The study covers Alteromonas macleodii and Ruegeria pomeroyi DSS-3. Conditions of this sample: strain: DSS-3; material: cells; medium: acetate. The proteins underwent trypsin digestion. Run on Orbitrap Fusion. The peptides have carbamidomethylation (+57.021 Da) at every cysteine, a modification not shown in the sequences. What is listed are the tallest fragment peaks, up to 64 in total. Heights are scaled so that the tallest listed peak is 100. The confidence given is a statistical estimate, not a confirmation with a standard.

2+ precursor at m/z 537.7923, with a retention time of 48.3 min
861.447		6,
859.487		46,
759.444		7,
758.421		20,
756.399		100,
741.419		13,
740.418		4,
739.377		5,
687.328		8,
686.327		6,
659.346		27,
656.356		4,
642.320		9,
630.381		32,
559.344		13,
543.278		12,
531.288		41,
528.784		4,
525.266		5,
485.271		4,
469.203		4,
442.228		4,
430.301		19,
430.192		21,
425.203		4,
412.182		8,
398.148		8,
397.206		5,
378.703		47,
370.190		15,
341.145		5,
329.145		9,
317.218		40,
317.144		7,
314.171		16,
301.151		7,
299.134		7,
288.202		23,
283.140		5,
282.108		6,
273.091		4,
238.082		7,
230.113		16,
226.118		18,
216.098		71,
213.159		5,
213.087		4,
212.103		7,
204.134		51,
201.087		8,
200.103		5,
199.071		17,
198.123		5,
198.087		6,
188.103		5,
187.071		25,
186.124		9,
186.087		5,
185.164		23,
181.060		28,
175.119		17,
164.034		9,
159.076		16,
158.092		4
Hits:
1. SQTQAEILGK (very high)
Modified residues: none | Formula: C45H79N13O17 | Intensity explained: 41% | Cleavages seen: 7 of 9 | Protein match: Phosphatase, Ppx/GppA family (SPO1117, Q5LUD7) | Position in protein: 440-449 | Protein's organism: Ruegeria pomeroyi | Precursor neutral mass: 1073.570 Da
Peak labels: 186.124 -> y2-H2O+; 188.103 -> a2+; 198.087 -> b2-H2O+; 199.071 -> b2-NH3+; 204.134 -> y2+; 216.098 -> b2+; 283.140 -> int(TQA-H2O); 299.134 -> b3-H2O+; 301.151 -> int(TQA); 314.171 -> int(AEI); 317.144 -> b3+; 317.218 -> y3+; 329.145 -> int(QAE); 430.192 -> int(TQAE); 430.301 -> y4+; 442.228 -> int(QAEI); 485.271 -> y9-H2O++; 528.784 -> precursor-H2O++; 559.344 -> y5+; 630.381 -> y6+; 741.419 -> y7-NH3+; 859.487 -> y8+